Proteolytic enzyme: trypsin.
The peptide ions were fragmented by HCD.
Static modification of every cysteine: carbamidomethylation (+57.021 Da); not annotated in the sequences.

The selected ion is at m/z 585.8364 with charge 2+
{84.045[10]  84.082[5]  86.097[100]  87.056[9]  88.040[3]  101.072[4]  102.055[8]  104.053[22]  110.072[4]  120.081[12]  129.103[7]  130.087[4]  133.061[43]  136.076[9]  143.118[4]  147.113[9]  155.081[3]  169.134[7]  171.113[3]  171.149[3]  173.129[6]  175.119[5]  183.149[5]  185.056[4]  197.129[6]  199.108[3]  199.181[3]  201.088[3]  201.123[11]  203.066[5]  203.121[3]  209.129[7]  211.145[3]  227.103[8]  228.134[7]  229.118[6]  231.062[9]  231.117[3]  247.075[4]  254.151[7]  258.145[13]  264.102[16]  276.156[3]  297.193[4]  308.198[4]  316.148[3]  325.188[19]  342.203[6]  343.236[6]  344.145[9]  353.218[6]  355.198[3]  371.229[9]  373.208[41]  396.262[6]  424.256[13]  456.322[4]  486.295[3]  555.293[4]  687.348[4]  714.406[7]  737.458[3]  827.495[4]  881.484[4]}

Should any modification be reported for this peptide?
No, nothing to report.

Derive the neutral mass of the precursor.
With 1.00728 as the proton mass, (m/z − 1.00728) × 2 = 1169.658 Da.

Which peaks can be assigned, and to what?
86.097 (immonium L/I), 87.056 (immonium N), 104.053 (immonium M), 133.061 (y1), 173.129 (a2), 201.123 (b2), 228.134 (internal VGA), 247.075 (y2-NH3), 254.151 (internal PVG), 258.145 (internal SLG), 264.102 (y2), 325.188 (internal PVGA), 343.236 (a4), 353.218 (b4-H2O), 371.229 (b4), 424.256 (internal PVGAV), 555.293 (internal PVGAVM), 687.348 (y7), 737.458 (b8)

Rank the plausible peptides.
1) ISLGLPVGAVMN, near certain, 98%

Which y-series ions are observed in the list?
y1, y2 and y7.

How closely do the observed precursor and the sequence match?
Taking 585.8312 as the calculated m/z, the error equals +8.9 ppm.

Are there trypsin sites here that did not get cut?
There are none.